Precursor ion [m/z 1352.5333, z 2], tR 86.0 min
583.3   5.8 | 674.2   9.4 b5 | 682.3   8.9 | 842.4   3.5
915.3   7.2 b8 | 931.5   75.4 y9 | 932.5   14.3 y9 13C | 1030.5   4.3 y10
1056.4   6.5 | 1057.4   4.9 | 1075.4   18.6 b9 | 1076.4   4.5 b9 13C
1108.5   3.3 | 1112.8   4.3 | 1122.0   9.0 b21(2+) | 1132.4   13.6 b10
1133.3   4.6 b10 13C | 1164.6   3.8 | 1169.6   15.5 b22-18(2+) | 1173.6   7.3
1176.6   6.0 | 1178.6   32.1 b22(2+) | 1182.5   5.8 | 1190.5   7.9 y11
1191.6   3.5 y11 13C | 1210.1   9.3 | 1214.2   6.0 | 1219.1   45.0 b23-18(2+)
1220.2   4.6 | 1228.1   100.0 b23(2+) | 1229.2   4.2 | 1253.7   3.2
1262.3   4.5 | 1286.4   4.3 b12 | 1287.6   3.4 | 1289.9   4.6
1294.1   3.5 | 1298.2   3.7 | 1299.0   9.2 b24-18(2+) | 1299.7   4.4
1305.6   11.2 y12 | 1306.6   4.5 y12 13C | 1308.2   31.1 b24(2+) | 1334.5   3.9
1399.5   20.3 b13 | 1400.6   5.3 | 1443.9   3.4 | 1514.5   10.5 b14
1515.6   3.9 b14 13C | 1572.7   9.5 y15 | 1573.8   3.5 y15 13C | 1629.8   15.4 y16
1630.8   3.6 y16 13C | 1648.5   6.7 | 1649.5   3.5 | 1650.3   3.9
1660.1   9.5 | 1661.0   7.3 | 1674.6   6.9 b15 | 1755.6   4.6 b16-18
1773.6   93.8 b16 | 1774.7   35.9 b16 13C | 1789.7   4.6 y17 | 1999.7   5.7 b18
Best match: HC[Carbamidomethyl]EC[Carbamidomethyl]SPGSC[Carbamidomethyl]GPGLDC[Carbamidomethyl]VPEGDALVC[Carbamidomethyl]A (0.99)
Modifications: carbamidomethylation on C2, carbamidomethylation on C4, carbamidomethylation on C9, carbamidomethylation on C15 and carbamidomethylation on C24; Mass error: +1.1 ppm; Backbone bonds with an ion: 14 of 24; Protein's organism: Homo sapiens; Neutral mass: 2703.052 Da; Residues whose order the peaks leave open: H1-S5, P6-S8, P11-G12, P17-E18, G19-A21

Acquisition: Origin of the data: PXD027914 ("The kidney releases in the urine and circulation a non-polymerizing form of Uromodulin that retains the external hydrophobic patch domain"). Sample source (organism): Homo sapiens. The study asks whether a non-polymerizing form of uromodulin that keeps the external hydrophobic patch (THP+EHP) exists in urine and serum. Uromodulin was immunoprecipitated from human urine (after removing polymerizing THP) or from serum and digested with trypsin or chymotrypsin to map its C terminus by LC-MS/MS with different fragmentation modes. Conditions of this sample: method: Orbitrap Fusion Lumos, chymotrypsin digest, CID. Proteins were digested with chymotrypsin. The experiment used CID for fragmentation. Fragments were measured at unit resolution, so match them within 0.5 m/z.